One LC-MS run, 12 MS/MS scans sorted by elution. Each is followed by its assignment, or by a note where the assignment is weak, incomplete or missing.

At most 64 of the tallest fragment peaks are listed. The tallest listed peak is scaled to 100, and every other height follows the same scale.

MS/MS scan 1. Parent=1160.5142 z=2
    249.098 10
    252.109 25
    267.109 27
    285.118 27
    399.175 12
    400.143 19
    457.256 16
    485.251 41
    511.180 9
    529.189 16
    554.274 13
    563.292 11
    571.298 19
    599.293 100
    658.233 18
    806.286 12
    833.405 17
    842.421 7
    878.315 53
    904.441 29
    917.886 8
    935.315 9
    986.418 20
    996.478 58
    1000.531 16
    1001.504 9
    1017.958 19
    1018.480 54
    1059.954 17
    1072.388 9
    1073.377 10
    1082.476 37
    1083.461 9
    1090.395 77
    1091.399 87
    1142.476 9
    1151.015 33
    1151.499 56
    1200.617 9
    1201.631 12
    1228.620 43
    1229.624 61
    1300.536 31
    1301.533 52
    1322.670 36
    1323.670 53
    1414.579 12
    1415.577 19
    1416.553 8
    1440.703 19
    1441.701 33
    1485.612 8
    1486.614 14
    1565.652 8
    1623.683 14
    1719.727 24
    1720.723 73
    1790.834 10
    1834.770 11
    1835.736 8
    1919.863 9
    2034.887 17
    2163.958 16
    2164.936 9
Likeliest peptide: SLFHNPHANPLPDGYEEDEH selected as M+2
Certainty: strong, 95%
Lower-ranked matches: SLFHNPHAN[+0.9840]PLPDGYEEDEH selected as M+1 (very weak, 5%)
The extra dalton could be deamidation or an isotope peak.
Modifications: none
Molecular formula: C102H140N28O35
Share of listed intensity explained: 64%
Peak annotations (best match): 252.109: internal HN, 267.109: y2-H2O, 285.118: y2, 399.175: internal FHN, 400.143: y3, 457.256: a4, 485.251: b4, 511.180: y4-H2O, 529.189: y4, 571.298: a5, 599.293: b5, 658.233: y5, 833.405: b7, 878.315: y7, 904.441: b8, 1018.480: b9, 1072.388: y9-H2O, 1090.395: y9, 1091.399: y9 isotope, 1228.620: b11, 1229.624: b11 isotope, 1300.536: y11, 1301.533: y11 isotope, 1414.579: y12, 1415.577: y12 isotope, 1440.703: b13, 1441.701: b13 isotope, 1485.612: y13, 1486.614: y13 isotope, 1719.727: y15, 1720.723: y15 isotope

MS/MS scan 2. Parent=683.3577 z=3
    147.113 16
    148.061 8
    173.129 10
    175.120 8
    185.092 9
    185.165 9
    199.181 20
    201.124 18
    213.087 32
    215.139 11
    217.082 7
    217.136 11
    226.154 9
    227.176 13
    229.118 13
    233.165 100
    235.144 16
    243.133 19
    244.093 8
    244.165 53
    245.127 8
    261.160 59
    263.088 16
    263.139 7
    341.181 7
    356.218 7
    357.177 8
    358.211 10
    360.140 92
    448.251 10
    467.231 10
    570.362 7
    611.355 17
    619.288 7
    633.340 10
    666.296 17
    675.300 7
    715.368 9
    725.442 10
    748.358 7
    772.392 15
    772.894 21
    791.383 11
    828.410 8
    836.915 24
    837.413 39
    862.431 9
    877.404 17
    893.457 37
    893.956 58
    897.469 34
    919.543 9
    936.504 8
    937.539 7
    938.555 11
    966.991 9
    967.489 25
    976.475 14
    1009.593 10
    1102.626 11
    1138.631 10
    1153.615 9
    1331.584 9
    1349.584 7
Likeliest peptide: IFIENFEGAKPDDVLNPK selected as M+2
Certainty: strong, 95%
Lower-ranked matches: IFIEN[+0.9840]FEGAKPDDVLNPK selected as M+1 (very weak, 5%)
The extra dalton could be deamidation or an isotope peak.
Modifications: none
Molecular formula: C94H144N22O29
Share of listed intensity explained: 41%
Peak annotations (best match): 147.113: y1, 226.154: y2-H2O, 233.165: a2, 244.165: y2, 261.160: b2, 341.181: y3-NH3, 357.177: internal IEN, 358.211: y3, 570.362: y5, 715.368: y13++, 772.392: y14++, 772.894: y14++ isotope, 828.410: y15-NH3++, 836.915: y15++, 837.413: y15++ isotope, 897.469: y8, 966.991: y17++, 967.489: y17++ isotope, 1153.615: y11

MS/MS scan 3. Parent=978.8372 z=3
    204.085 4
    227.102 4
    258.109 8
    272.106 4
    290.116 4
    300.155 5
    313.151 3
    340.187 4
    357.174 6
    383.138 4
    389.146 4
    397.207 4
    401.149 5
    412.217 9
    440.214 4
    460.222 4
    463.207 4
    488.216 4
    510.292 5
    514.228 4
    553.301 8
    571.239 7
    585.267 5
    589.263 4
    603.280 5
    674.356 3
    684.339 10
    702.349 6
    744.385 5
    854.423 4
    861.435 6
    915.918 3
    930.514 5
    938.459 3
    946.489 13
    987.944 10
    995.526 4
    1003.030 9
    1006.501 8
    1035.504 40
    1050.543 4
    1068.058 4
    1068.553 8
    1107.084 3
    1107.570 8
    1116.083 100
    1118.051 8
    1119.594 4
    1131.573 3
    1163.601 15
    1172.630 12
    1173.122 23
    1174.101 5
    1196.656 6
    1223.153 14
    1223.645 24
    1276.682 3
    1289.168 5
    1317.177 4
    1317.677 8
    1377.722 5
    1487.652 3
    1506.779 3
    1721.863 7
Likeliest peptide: VAEGMTLPELGISQETIKPSGFAIQC[+57.0215]R selected as M+2
Certainty: very strong, 99%
Lower-ranked matches: nothing close
Modifications: carbamidomethylation on C26
Molecular formula: C127H210N34O41S2
Share of listed intensity explained: 72%
Peak annotations: 227.102: internal PE, 258.109: internal QE, 272.106: internal GMT-H2O, 290.116: internal GMT, 300.155: b3, 340.187: internal LPE, 357.174: b4, 389.146: internal AEGM, 397.207: internal PELG, 460.222: a5, 463.207: y3, 488.216: b5, 510.292: internal PELGI, 589.263: b6, 674.356: a7, 684.339: b7-H2O, 702.349: b7, 861.435: y15++, 938.459: y8, 946.489: y17++, 1003.030: y18++, 1035.504: y9, 1107.084: y20-H2O++, 1107.570: y20-NH3++, 1116.083: y20++, 1163.601: y10, 1172.630: y21++, 1173.122: y21++ isotope, 1223.153: y22++, 1223.645: y22++ isotope, 1276.682: y11, 1317.177: y24++, 1317.677: y24++ isotope, 1377.722: y12, 1506.779: y13, 1721.863: y15

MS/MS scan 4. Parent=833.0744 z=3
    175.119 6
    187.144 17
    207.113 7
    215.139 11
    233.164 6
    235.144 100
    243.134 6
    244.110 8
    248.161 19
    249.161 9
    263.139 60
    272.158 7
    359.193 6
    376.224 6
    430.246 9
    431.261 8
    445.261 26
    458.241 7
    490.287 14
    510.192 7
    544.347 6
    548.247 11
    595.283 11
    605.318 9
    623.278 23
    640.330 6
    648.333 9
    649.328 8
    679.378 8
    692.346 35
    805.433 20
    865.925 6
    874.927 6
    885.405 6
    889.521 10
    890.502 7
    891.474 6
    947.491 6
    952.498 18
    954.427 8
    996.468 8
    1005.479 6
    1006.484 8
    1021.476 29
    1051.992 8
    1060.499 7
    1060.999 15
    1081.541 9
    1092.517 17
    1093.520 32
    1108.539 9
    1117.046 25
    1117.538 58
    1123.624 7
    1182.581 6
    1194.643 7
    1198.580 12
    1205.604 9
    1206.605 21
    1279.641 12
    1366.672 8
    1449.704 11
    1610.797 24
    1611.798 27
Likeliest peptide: VYLENEHPFSPTEFLSDLETK selected as M+2
Certainty: very strong, 98%
Lower-ranked matches: nothing close
Modifications: none
Molecular formula: C114H167N25O38
Share of listed intensity explained: 59%
Peak annotations: 215.139: internal LE-CO, 235.144: a2, 243.134: internal LE, 248.161: y2, 263.139: b2, 359.193: y3-H2O, 376.224: b3, 490.287: y4, 510.192: internal ENEH, 605.318: y5, 640.330: y11++, 692.346: y6, 805.433: y7, 865.925: y15-NH3++, 885.405: b7, 952.498: y8, 1051.992: y18-NH3++, 1060.499: y18++, 1060.999: y18++ isotope, 1081.541: y9, 1108.539: y19-NH3++, 1117.046: y19++, 1117.538: y19++ isotope, 1182.581: y10, 1198.580: y20++, 1279.641: y11, 1366.672: y12, 1610.797: y14, 1611.798: y14 isotope

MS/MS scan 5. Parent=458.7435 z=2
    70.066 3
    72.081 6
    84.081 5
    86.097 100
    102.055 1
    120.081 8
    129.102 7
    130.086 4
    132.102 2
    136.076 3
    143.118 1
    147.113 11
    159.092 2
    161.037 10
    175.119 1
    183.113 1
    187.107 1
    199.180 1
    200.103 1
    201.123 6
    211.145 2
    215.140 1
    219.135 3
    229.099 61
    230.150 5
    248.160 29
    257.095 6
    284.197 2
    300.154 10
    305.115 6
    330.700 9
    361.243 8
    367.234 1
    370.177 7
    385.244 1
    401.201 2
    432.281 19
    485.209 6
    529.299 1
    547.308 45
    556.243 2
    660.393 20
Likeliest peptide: C[+39.9949]ILDAITK
Certainty: moderate, 75%
Lower-ranked matches: nothing close
Peak annotations: 84.081: immonium K-NH3, 86.097: immonium L/I, 129.102: y1-H2O, 130.086: y1-NH3, 147.113: y1, 215.140: internal IT, 229.099: a2, 230.150: y2-H2O, 248.160: y2, 257.095: b2, 300.154: internal LDA, 330.700: y6++, 361.243: y3, 370.177: b3, 401.201: internal DAIT, 432.281: y4, 485.209: b4, 529.299: y5-H2O, 547.308: y5, 556.243: b5, 660.393: y6

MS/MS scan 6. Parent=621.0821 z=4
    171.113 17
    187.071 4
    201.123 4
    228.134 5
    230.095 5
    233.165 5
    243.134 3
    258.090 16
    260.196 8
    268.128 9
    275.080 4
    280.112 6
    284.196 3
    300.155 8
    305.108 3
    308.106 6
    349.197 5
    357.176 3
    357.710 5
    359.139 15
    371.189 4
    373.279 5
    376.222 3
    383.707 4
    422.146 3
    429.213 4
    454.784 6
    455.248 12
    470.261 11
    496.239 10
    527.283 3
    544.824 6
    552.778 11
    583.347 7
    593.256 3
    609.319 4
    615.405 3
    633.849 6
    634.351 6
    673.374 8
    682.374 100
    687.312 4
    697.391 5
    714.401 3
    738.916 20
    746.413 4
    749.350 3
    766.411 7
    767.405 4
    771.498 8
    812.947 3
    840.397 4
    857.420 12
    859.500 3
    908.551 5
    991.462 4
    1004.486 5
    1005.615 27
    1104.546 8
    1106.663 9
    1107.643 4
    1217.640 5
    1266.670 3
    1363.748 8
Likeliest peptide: VAIGELNC[+57.0215]FLPC[+57.0215]TPHGVIELIK selected as M+1
Certainty: very strong, 99%
Lower-ranked matches: nothing close
Modifications: carbamidomethylation on C8 and carbamidomethylation on C12
Molecular formula: C112H182N28O31S2
Share of listed intensity explained: 74%
Peak annotations: 171.113: b2, 187.071: internal GE, 228.134: internal LN, 230.095: internal PC[+57.0215]-CO, 243.134: internal EL, 258.090: internal PC[+57.0215], 260.196: y2, 275.080: internal NC[+57.0215], 280.112: internal C[+57.0215]F-CO, 284.196: b3, 300.155: internal IGE, 308.106: internal C[+57.0215]F, 357.176: internal ELN, 359.139: internal PC[+57.0215]T, 373.279: y3, 422.146: internal NC[+57.0215]F, 454.784: y8++, 455.248: y12+++, 470.261: b5, 544.824: y10-H2O++, 583.347: b6, 615.405: y5, 633.849: y11++, 634.351: y11++ isotope, 673.374: y12-H2O++, 682.374: y12++, 697.391: b7, 738.916: y13++, 771.498: y7, 840.397: b8-NH3, 857.420: b8, 908.551: y8, 1004.486: b9, 1005.615: y9, 1106.663: y10, 1266.670: y11, 1363.748: y12

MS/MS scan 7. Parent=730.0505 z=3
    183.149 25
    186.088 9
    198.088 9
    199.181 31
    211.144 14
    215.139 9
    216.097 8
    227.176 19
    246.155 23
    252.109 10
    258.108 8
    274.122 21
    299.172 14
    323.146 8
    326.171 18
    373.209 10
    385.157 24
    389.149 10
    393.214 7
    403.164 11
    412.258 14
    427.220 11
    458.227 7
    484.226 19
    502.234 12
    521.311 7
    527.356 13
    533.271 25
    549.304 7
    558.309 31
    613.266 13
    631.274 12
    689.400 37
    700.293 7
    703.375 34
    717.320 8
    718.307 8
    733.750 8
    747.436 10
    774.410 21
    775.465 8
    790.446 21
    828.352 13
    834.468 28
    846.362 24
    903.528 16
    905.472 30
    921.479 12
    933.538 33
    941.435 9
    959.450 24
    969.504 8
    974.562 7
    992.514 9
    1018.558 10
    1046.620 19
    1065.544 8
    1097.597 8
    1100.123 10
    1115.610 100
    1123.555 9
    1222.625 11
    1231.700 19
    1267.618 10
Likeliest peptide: ELC[+57.0215]VESQIIPLDTPAFNIK selected as M+1
Certainty: very strong, 99%
Lower-ranked matches: nothing close
Modifications: carbamidomethylation on C3
Molecular formula: C98H159N23O31S
Share of listed intensity explained: 59%
Peak annotations: 183.149: internal IP-CO, 198.088: internal SQ-H2O, 199.181: internal II-CO, 211.144: internal IP, 215.139: a2, 216.097: internal SQ, 227.176: internal II, 274.122: internal LC[+57.0215], 326.171: internal PLD, 385.157: b3-H2O, 389.149: internal C[+57.0215]VE, 403.164: b3, 427.220: internal PLDT, 458.227: internal ESQI, 484.226: b4-H2O, 502.234: b4, 521.311: y4, 549.304: y10-H2O++, 558.309: y10++, 613.266: b5-H2O, 631.274: b5, 689.400: y6, 700.293: b6-H2O, 718.307: b6, 790.446: y7, 828.352: b7-H2O, 846.362: b7, 905.472: y8, 941.435: b8-H2O, 959.450: b8, 1018.558: y9, 1097.597: y10-H2O, 1115.610: y10

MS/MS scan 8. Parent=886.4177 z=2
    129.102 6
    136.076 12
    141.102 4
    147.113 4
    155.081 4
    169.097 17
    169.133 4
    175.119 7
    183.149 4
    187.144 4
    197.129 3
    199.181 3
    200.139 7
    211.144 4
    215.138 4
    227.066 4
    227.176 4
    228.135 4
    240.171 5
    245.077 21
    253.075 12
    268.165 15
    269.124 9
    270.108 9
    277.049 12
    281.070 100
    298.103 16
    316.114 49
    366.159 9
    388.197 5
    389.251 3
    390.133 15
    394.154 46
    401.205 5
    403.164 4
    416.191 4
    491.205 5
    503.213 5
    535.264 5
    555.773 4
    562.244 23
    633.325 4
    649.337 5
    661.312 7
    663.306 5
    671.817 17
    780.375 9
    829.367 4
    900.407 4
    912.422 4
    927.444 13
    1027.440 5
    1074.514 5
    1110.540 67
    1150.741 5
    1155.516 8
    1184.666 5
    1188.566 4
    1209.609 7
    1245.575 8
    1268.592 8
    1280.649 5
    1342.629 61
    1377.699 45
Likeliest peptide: EDALPGNFFMMETLR selected as M+1
Certainty: very strong, 99%
Lower-ranked matches: nothing close
Modifications: none
Molecular formula: C78H119N19O24S2
Share of listed intensity explained: 32%
Peak annotations: 175.119: y1, 227.066: b2-H2O, 245.077: b2, 268.165: internal LPG, 269.124: internal PGN, 298.103: b3-H2O, 316.114: b3, 389.251: y3, 416.191: internal PGNF, 649.337: y5, 663.306: y11-NH3++, 671.817: y11++, 780.375: y6, 927.444: y7, 1074.514: y8, 1245.575: y10, 1342.629: y11

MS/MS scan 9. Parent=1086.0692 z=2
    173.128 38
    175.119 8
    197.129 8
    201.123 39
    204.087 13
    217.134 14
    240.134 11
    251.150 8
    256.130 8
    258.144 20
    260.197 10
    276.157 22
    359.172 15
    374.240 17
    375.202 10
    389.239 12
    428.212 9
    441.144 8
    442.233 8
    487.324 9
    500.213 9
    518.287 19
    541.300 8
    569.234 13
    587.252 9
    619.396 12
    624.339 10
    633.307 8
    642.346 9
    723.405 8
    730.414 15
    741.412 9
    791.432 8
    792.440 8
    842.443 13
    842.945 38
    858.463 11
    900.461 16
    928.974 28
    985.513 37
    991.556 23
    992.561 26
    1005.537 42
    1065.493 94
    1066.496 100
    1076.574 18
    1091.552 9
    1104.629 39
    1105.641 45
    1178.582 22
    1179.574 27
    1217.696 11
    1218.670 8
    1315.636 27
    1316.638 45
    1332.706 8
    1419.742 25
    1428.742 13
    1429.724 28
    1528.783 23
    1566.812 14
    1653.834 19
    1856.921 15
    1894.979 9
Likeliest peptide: SIIGN[+0.9840]GVVIHLPGMFDEIEK selected as M+2
Certainty: strong, 90%
Lower-ranked matches: nothing close
Modifications: deamidation on N5
Molecular formula: C98H157N23O30S
Share of listed intensity explained: 53%
Peak annotations: 173.128: a2, 201.123: b2, 258.144: y2-H2O, 276.157: y2, 389.239: y3, 518.287: y4, 624.339: b7-H2O, 633.307: y5, 642.346: b7, 723.405: b8-H2O, 741.412: b8, 842.443: y15++, 842.945: y15++ isotope, 991.556: b10, 992.561: b10 isotope, 1065.493: y9, 1066.496: y9 isotope, 1104.629: b11, 1105.641: b11 isotope, 1178.582: y10, 1315.636: y11, 1316.638: y11 isotope

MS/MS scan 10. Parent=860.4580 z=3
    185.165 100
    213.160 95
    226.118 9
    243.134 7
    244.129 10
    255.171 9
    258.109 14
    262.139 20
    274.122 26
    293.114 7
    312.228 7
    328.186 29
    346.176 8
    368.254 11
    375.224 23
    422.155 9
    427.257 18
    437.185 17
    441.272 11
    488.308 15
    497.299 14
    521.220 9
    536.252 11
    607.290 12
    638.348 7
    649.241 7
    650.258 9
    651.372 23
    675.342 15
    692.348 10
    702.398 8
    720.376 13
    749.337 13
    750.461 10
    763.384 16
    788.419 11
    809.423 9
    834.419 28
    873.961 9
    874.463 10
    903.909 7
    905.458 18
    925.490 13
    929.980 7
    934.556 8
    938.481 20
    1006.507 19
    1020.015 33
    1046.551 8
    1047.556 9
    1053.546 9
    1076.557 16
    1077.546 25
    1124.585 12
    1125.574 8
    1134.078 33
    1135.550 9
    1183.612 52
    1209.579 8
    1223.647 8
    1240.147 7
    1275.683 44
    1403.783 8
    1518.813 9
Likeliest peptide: VLVDLYEEVDKPEDALVYIIDK selected as M+1
Certainty: very strong, 99%
Lower-ranked matches: nothing close
Modifications: none
Molecular formula: C119H188N24O39
Share of listed intensity explained: 60%
Peak annotations: 185.165: a2, 213.160: b2, 244.129: y2-H2O, 262.139: y2, 293.114: internal YE, 312.228: b3, 328.186: internal LVD, 375.224: y3, 422.155: internal YEE, 427.257: b4, 441.272: internal LVDL, 488.308: y4, 521.220: internal DLYE, 638.348: y11++, 651.372: y5, 702.398: y12++, 873.961: y15++, 874.463: y15++ isotope, 929.980: y16-NH3++, 934.556: y8, 938.481: y16++, 1020.015: y17++, 1076.557: y18++, 1134.078: y19++, 1183.612: y20++, 1240.147: y21++, 1275.683: y11, 1403.783: y12, 1518.813: y13

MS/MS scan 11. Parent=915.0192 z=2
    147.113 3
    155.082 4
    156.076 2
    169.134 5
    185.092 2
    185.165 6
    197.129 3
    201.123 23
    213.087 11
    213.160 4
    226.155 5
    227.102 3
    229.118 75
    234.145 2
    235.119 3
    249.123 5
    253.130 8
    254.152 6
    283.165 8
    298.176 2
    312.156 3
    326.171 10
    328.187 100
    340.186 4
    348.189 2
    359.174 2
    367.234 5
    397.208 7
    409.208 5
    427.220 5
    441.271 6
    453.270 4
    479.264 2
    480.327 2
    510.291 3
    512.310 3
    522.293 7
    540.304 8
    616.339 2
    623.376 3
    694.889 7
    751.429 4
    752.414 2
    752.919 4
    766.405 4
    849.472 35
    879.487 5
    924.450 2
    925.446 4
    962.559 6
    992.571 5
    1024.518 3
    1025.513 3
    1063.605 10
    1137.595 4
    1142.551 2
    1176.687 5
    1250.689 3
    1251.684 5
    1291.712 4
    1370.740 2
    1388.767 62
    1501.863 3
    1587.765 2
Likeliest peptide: none found

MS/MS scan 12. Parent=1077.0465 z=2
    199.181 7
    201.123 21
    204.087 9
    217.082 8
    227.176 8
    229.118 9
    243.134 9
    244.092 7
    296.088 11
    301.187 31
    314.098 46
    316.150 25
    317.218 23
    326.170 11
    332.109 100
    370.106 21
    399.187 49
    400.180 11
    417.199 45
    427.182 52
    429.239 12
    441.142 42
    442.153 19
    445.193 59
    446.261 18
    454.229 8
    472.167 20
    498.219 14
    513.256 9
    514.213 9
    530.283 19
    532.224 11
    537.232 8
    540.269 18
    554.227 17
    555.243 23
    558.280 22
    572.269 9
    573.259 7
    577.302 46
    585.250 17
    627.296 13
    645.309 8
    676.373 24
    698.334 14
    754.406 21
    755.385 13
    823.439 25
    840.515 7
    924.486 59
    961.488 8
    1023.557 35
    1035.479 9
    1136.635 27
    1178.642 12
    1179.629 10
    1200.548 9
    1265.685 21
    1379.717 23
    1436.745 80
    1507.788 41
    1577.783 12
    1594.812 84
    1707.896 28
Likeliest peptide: ESDILSAGNELVTFVMEGIK selected as M+1
Certainty: very strong, 99%
Lower-ranked matches: nothing close
Modifications: none
Molecular formula: C94H154N22O33S
Share of listed intensity explained: 70%
Peak annotations: 199.181: internal IL-CO, 201.123: internal LS, 217.082: b2, 227.176: internal IL, 229.118: internal DI, 243.134: internal EL, 244.092: internal NE, 314.098: b3-H2O, 316.150: internal SDI, 317.218: y3, 332.109: b3, 417.199: a4, 427.182: b4-H2O, 429.239: y4-NH3, 445.193: b4, 446.261: y4, 530.283: a5, 540.269: b5-H2O, 558.280: b5, 577.302: y5, 627.296: b6-H2O, 645.309: b6, 676.373: y6, 698.334: b7-H2O, 823.439: y7, 924.486: y8, 1023.557: y9, 1136.635: y10, 1265.685: y11, 1379.717: y12, 1436.745: y13, 1507.788: y14, 1577.783: y15-NH3, 1594.812: y15, 1707.896: y16

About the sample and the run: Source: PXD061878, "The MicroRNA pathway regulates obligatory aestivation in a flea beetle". Origin (species): Psylliodes chrysocephalus. Conditions of this sample: material: whole body, adult females (pool of 4). Cleaved with trypsin. Acquisition details: instrument Q Exactive, fragmentation HCD.